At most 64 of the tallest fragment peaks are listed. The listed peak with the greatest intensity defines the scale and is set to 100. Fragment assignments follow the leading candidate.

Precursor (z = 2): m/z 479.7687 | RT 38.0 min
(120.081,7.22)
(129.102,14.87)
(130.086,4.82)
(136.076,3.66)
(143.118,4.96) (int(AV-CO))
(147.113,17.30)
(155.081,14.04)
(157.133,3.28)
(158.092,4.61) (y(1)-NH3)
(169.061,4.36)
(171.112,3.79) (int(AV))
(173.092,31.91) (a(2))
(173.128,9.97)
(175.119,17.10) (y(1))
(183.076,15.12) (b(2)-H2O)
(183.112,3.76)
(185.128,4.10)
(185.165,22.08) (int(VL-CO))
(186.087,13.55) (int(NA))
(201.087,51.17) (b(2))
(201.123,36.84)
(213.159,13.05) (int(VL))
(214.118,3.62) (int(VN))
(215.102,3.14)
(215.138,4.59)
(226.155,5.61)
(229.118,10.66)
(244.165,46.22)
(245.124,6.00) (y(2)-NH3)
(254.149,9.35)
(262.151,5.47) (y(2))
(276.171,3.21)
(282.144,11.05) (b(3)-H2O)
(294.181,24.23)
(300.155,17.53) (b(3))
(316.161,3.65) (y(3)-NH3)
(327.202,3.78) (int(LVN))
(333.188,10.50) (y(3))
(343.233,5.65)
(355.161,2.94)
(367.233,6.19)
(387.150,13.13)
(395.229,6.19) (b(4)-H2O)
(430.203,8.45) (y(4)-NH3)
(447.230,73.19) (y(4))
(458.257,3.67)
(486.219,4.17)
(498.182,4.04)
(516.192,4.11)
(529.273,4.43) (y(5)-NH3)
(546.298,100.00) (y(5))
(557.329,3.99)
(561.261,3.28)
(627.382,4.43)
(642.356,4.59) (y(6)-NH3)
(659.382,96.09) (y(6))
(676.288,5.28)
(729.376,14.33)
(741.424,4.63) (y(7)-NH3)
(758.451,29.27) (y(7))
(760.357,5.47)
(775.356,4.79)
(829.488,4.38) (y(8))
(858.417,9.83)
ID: EAVLVNASR
Probability correct: 99%
Mods: none
Formula: C40H71N13O14
Precursor mass error: -1.6 ppm
Explained intensity: 64%
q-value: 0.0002
Taxon: Marchantia polymorpha

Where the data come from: Organism of origin: Marchantia polymorpha. The digest was prepared with trypsin. The peptide ions were fragmented by HCD; the mass spectrometer was Orbitrap Exploris 480.